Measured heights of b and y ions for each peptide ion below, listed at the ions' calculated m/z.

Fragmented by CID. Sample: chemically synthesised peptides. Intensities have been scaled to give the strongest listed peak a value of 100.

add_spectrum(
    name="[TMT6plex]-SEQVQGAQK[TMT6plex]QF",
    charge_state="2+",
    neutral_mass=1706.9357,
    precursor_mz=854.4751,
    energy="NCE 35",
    mzs=[317.202, 446.245, 574.303, 631.856, 651.403, 673.372, 696.378, 707.906, 771.936, 779.461, 801.430, 858.452, 907.520, 929.489, 1035.578, 1057.548, 1134.647, 1262.705, 1391.748],
    intensities=[6, 22, 38, 1, 20, 29, 1, 38, 100, 16, 35, 4, 46, 14, 26, 14, 16, 13, 6],
    annotation=["b1", "b2", "b3", "y9++", "y3", "b4", "y10++", "b9++", "b10++", "y4", "b5", "b6", "y6", "b7", "y7", "b8", "y8", "y9", "y10"]
)

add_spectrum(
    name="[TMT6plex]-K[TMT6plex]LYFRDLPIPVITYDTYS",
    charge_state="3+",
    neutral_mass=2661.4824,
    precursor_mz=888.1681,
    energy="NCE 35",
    mzs=[269.113, 587.428, 641.390, 648.251, 697.932, 700.512, 746.458, 749.299, 803.000, 826.930, 851.526, 862.383, 863.576, 900.464, 901.061, 957.603, 1008.127, 1058.504, 1089.658, 1147.172, 1197.696, 1268.641, 1281.772, 1381.725, 1604.993],
    intensities=[3, 1, 39, 3, 13, 1, 13, 4, 79, 3, 13, 3, 3, 3, 56, 100, 49, 15, 24, 48, 56, 3, 3, 3, 1],
    annotation=["y2", "b1", "b6++", "y5", "b7++", "b2", "b8++", "y6", "b9++", "y14++", "b10++", "y7", "b3", "y15++", "b11++", "b12++", "b13++", "y9", "b14++", "b15++", "b16++", "y11", "b6", "y12", "b9"]
)

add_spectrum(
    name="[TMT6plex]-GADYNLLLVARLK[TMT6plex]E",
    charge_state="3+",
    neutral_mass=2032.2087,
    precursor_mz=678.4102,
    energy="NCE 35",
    mzs=[287.192, 309.705, 358.229, 423.274, 473.256, 505.318, 529.350, 585.892, 618.402, 636.319, 642.434, 699.456, 708.414, 750.362, 764.956, 774.503, 780.987, 838.501, 845.541, 863.446, 874.019, 943.585, 944.609, 976.530, 1057.693, 1089.614, 1170.777, 1188.683, 1259.720],
    intensities=[4, 1, 4, 2, 41, 14, 8, 5, 21, 18, 9, 6, 8, 28, 5, 5, 100, 5, 8, 28, 12, 3, 10, 14, 6, 9, 2, 3, 2],
    annotation=["b1", "y3++", "b2", "y5++", "b3", "y2", "y7++", "y8++", "y3", "b4", "y9++", "y10++", "b11++", "b5", "b12++", "y4", "y11++", "y12++", "y5", "b6", "y13++", "b13++", "y6", "b7", "y7", "b8", "y8", "b9", "b10"]
)

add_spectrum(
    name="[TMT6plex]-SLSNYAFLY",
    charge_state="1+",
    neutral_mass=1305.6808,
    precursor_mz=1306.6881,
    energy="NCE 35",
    mzs=[430.286, 517.318, 631.361, 794.425, 865.462, 1012.530, 1125.614],
    intensities=[4, 5, 21, 44, 73, 100, 93],
    annotation=["b2", "b3", "b4", "b5", "b6", "b7", "b8"]
)

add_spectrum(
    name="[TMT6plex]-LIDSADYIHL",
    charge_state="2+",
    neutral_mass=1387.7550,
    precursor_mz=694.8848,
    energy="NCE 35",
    mzs=[269.161, 343.254, 382.245, 456.338, 545.308, 571.365, 629.337, 658.397, 660.335, 729.434, 818.404, 844.461, 933.431, 1007.525, 1046.515, 1120.609],
    intensities=[25, 3, 3, 3, 24, 22, 100, 2, 2, 3, 12, 37, 2, 32, 2, 89],
    annotation=["y2", "b1", "y3", "b2", "y4", "b3", "b9++", "b4", "y5", "b5", "y7", "b6", "y8", "b7", "y9", "b8"]
)

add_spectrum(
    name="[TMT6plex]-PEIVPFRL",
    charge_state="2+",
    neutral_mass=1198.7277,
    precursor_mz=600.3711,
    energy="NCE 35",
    mzs=[456.266, 532.324, 534.824, 569.350, 631.393, 668.418, 744.477, 873.519, 912.539],
    intensities=[44, 22, 72, 39, 22, 100, 39, 6, 17],
    annotation=["b2", "y4", "b7++", "b3", "y5", "b4", "y6", "y7", "b6"]
)

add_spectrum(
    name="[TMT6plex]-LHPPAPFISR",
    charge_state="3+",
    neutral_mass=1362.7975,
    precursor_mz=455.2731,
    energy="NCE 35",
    mzs=[175.119, 240.660, 289.187, 310.182, 343.254, 373.232, 394.227, 442.753, 480.313, 522.303, 619.356, 690.393, 745.456, 787.446],
    intensities=[1, 1, 3, 4, 5, 10, 3, 100, 41, 1, 9, 2, 2, 5],
    annotation=["y1", "b2++", "b3++", "y5++", "b1", "b5++", "y7++", "y8++", "b2", "y4", "y5", "y6", "b5", "y7"]
)

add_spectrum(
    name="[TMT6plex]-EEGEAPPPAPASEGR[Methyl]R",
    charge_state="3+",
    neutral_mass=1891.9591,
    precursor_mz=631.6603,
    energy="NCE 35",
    mzs=[201.632, 266.154, 309.670, 359.213, 393.714, 402.257, 477.759, 488.255, 526.286, 531.300, 545.277, 574.812, 610.331, 618.332, 674.319, 689.369, 703.363, 745.357, 767.884, 786.422, 842.409, 857.459, 859.931, 939.462, 954.512, 1051.564, 1107.552, 1491.716],
    intensities=[3, 2, 2, 5, 23, 3, 5, 11, 16, 2, 7, 30, 31, 2, 47, 2, 13, 100, 20, 13, 8, 3, 12, 1, 9, 6, 7, 1],
    annotation=["y3++", "y4++", "y5++", "b1", "y7++", "y3", "y9++", "b2", "y10++", "y4", "b3", "y11++", "y12++", "y5", "b4", "y6", "y14++", "b5", "y15++", "y7", "b6", "y8", "b15++", "b7", "y9", "y10", "b9", "b13"]
)

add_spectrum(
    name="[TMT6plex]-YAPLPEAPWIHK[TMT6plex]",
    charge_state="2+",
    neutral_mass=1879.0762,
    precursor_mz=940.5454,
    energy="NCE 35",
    mzs=[376.276, 393.234, 464.271, 490.798, 513.335, 561.323, 603.845, 626.419, 660.387, 674.407, 708.914, 744.432, 752.911, 812.498, 900.503, 909.551, 971.540, 980.588, 1068.593, 1109.630, 1206.683, 1254.672, 1319.767, 1367.756, 1416.820, 1487.857, 1504.815],
    intensities=[21, 47, 75, 6, 39, 12, 20, 15, 6, 67, 10, 16, 4, 5, 41, 71, 40, 38, 1, 2, 100, 12, 5, 22, 92, 21, 13],
    annotation=["y1", "b1", "b2", "y6++", "y2", "b3", "y8++", "y3", "y9++", "b4", "y10++", "y11++", "b11++", "y4", "b6", "y5", "b7", "y6", "b8", "y7", "y8", "b9", "y9", "b10", "y10", "y11", "b11"]
)

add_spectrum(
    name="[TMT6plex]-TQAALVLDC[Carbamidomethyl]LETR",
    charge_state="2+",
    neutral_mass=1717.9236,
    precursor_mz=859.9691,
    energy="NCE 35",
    mzs=[276.167, 331.218, 405.209, 459.276, 503.255, 518.293, 530.314, 601.351, 630.834, 678.324, 714.435, 793.351, 813.503, 906.435, 926.587, 1005.503, 1041.614, 1118.587, 1189.625, 1201.645, 1260.662, 1314.729, 1388.720, 1443.771, 1544.819],
    intensities=[14, 10, 1, 16, 2, 3, 21, 32, 3, 100, 46, 13, 40, 20, 17, 19, 74, 15, 18, 5, 13, 3, 9, 15, 4],
    annotation=["y2", "b1", "y3", "b2", "y8++", "y4", "b3", "b4", "y11++", "y5", "b5", "y6", "b6", "y7", "b7", "y8", "b8", "y9", "y10", "b9", "y11", "b10", "y12", "b11", "b12"]
)

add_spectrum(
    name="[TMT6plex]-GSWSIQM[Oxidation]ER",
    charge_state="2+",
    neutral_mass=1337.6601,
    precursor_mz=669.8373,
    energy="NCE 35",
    mzs=[287.192, 304.162, 346.673, 374.224, 451.197, 526.745, 560.303, 579.255, 647.335, 692.340, 760.419, 779.372, 888.478, 965.451, 1035.513, 1052.483, 1164.556],
    intensities=[24, 14, 14, 26, 5, 2, 34, 12, 61, 7, 81, 20, 100, 14, 14, 10, 39],
    annotation=["b1", "y2", "y5++", "b2", "y3", "y8++", "b3", "y4", "b4", "y5", "b5", "y6", "b6", "y7", "b7", "y8", "b8"]
)

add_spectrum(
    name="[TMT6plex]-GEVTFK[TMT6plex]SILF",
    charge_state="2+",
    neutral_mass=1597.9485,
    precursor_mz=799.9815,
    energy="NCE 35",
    mzs=[287.192, 416.234, 515.303, 560.842, 604.358, 616.350, 660.900, 717.442, 763.419, 836.544, 983.613, 1084.660, 1120.677, 1183.729, 1312.771],
    intensities=[3, 14, 9, 27, 74, 6, 94, 100, 5, 7, 8, 13, 2, 9, 1],
    annotation=["b1", "b2", "b3", "b6++", "b7++", "b4", "b8++", "b9++", "b5", "y5", "y6", "y7", "b6", "y8", "y9"]
)

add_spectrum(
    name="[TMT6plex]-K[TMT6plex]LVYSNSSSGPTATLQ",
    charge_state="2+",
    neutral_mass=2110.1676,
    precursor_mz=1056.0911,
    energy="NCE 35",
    mzs=[587.428, 630.346, 669.395, 687.367, 700.512, 712.911, 741.422, 774.399, 789.948, 799.581, 840.472, 861.431, 875.991, 926.514, 948.463, 962.644, 983.057, 1149.538, 1163.719, 1250.751, 1312.602, 1337.783, 1424.815, 1481.836, 1679.937, 1750.974, 1852.022],
    intensities=[9, 4, 4, 4, 9, 7, 8, 2, 3, 18, 25, 8, 37, 100, 2, 14, 57, 2, 17, 10, 4, 12, 16, 15, 4, 5, 2],
    annotation=["b1", "y6", "b8++", "y7", "b2", "b9++", "b10++", "y8", "b11++", "b3", "b12++", "y9", "b13++", "b14++", "y10", "b4", "b15++", "y12", "b6", "b7", "y13", "b8", "b9", "b10", "b12", "b13", "b14"]
)